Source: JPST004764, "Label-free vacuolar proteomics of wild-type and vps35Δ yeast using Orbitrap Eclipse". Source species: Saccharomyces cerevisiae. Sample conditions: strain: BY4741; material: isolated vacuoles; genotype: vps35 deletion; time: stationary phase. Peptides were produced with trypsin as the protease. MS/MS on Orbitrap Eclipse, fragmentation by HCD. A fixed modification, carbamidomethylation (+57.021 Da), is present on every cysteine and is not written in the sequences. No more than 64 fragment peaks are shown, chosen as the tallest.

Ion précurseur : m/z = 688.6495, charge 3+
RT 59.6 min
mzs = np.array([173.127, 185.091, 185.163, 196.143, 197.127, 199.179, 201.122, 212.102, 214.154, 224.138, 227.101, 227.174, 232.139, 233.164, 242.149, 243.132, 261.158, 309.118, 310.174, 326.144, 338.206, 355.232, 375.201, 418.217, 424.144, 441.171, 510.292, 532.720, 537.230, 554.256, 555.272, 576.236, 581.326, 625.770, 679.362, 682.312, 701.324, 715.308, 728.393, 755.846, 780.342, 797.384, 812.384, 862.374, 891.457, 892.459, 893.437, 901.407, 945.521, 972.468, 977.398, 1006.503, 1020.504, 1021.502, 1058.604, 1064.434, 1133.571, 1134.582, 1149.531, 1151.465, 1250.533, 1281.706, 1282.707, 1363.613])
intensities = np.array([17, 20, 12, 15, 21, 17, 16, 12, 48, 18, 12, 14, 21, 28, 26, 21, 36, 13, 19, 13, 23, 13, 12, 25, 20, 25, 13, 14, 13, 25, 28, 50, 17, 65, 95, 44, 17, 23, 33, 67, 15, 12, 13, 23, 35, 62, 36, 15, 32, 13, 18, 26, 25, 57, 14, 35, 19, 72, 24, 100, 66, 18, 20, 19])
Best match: DPNNLFIVSSDFCHWGR
Chance of being right: 0.99
Molecular formula: C92H130N26O27S
Monoisotopic mass: 2062.9319 Da
Precursor mass error: -2.6 ppm
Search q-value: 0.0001
Protein match: MEMO1 family protein MHO1 (MHO1, P47085)
Observed mass: 2062.927 Da
Fragment assignments: 185.091 a2, 212.102 internal-PN, 232.139 y2, 233.164 internal-LF-CO, 261.158 internal-LF, 309.118 b3-H2O, 326.144 internal-PNN, 375.201 internal-NLF, 418.217 y3, 424.144 b4-NH3, 441.171 b4, 532.720 y8++, 537.230 b5-NH3, 554.256 b5, 555.272 y4, 576.236 y9++, 625.770 y10++, 682.312 y11++, 701.324 b6, 715.308 y5, 755.846 y12++, 797.384 b7-NH3, 812.384 y13++, 862.374 y6, 977.398 y7, 1064.434 y8, 1151.465 y9, 1250.533 y10, 1363.613 y11
Probable second peptide in the scan: QLLEYFASIYK [z=2] - 242.149 b2, 310.174 y2, 355.232 b3, 510.292 y4, 581.326 y5, 728.393 y6, 891.457 y7, 1020.504 y8